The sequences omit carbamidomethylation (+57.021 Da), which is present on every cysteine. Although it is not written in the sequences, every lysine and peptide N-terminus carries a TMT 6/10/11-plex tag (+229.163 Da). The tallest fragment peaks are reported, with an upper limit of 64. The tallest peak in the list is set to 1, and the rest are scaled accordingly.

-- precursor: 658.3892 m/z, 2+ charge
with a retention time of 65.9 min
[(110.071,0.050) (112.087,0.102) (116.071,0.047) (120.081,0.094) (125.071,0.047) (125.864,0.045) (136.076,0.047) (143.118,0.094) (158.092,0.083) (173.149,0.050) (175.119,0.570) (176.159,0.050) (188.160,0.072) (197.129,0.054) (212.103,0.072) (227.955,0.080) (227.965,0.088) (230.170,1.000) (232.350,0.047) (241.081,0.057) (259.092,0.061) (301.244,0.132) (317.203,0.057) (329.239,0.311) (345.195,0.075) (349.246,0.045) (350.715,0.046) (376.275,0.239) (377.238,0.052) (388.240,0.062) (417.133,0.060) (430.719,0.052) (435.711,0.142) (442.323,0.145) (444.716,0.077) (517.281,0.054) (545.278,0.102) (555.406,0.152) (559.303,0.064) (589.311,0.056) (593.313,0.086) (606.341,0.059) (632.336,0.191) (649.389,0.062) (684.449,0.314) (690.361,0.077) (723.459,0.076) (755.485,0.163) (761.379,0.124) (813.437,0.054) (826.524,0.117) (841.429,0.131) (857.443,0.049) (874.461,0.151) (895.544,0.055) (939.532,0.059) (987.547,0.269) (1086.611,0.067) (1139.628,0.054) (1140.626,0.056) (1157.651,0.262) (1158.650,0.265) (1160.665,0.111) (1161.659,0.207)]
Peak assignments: 112.087 (R-NH3 immonium) | 158.092 (y1-NH3) | 175.119 (y1) | 230.170 (cleaved tag) | 301.244 (a1) | 329.239 (b1) | 442.323 (b2) | 555.406 (b3) | 632.336 (y6) | 649.389 (prec-H2O++) | 684.449 (b4) | 755.485 (b5) | 761.379 (y7) | 826.524 (b6) | 857.443 (y8-NH3) | 874.461 (y8) | 895.544 (b7-H2O) | 987.547 (y9)
Potential peptides:
#1 VILEAASIDR (prob. 90%)
Calculated mass: 1314.7710 Da; Mass error: -5.4 ppm; Share of listed intensity explained: 51%; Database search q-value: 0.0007; Protein match: GH05836p (Dmel\CG10139, Q7K5M2); Organism: Drosophila melanogaster; Neutral mass: 1314.764 Da; Order not fixed by the main ion series: S7-D9

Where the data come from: This sample is of Drosophila melanogaster origin. Sample details: material: embryos; time: 18-24 h after egg laying; extract: anti-HA immunoprecipitation; mixed conditions: BRWD3-HA IP and Oregon-R control IP, 3 replicates each. Enzyme: trypsin. Instrument and fragmentation method: Orbitrap Fusion, HCD.